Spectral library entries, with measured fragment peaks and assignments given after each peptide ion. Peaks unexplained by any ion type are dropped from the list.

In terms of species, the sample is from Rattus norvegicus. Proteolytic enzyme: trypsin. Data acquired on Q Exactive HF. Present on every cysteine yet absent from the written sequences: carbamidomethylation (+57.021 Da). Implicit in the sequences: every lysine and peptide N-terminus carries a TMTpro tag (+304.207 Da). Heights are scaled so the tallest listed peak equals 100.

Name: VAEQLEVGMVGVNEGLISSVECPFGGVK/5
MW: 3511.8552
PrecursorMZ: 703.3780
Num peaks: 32
120.081 30 immonium F
157.097 4 int. VG
183.113 4 int. IS-H2O
201.087 4 int. AE
201.123 6 int. IS
217.134 19 int. PF-CO
229.118 4 int. EV
243.134 8 int. LE
244.093 8 int. NE
245.129 6 int. PF
290.080 5 int. EC
301.114 6 int. NEG
302.150 5 int. PFG
305.215 16 intact tag
403.182 4 int. SSVE
404.283 21 b1
405.160 4 int. CPF
414.199 4 int. NEGL
451.320 73 y1
475.320 24 b2
550.389 13 y2
604.363 34 b3
607.409 19 y3
664.431 50 y4
732.421 100 b4
811.502 14 y5
845.505 41 b5
908.553 47 y6
974.548 18 b6
1068.583 7 y7
1073.617 15 b7
1261.684 5 b9
P(correct): 99%